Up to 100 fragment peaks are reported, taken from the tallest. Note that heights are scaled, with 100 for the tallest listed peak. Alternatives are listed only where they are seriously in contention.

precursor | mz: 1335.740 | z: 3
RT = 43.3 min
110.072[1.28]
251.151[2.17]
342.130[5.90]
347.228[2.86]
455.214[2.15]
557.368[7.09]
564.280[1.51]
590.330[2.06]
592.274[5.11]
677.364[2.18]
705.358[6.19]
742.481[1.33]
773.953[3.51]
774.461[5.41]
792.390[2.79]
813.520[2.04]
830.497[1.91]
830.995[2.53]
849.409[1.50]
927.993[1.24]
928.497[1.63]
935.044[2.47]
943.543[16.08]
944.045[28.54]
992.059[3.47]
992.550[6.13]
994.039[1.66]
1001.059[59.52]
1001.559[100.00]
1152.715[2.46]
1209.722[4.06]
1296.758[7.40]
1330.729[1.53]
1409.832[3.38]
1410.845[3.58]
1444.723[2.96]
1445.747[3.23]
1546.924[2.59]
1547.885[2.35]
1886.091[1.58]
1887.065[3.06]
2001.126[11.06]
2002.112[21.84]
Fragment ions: 347.228: y3 | 557.368: y5 | 742.481: y7 | 813.520: y8 | 1152.715: y11 | 1209.722: y12 | 1296.758: y13 | 1409.832: y14 | 1546.924: y15 | 773.953: y15++ | 830.497: y16++ | 1886.091: y18 | 943.543: y18++ | 2001.126: y19 | 1001.059: y19++ | 935.044: y18-NH3++ | 992.059: y19-H2O++ | 992.550: y19-NH3++ | 994.039: b17-H2O++ | 251.151: IH internal | 342.130: DPE internal | 455.214: DPEI internal | 590.330: PEIHL internal | 677.364: PEIHLS internal | 110.072: imm(H) | 774.461: y15++ iso1 | 830.995: y16++ iso1 | 944.045: y18++ iso1 | 1001.559: y19++ iso1 | 1410.845: y14 iso1
Possible peptides:
#1 SRKLEKGIQ(+0.98)VEIYSFPKDPEIHLSGPLEAGKPITVK (prob. 50%)
#2 SRKLEKGIQVEIYSFPKDPEIHLSGPLEAGKPITVK with an M+1 precursor (prob. 40%)
The extra dalton could be deamidation or an isotope peak.
Protein: Vascular cell adhesion protein 1 (VCAM1, P19320)

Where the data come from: The sample was sourced from Homo sapiens. For these spectra the fragmentation method was HCD.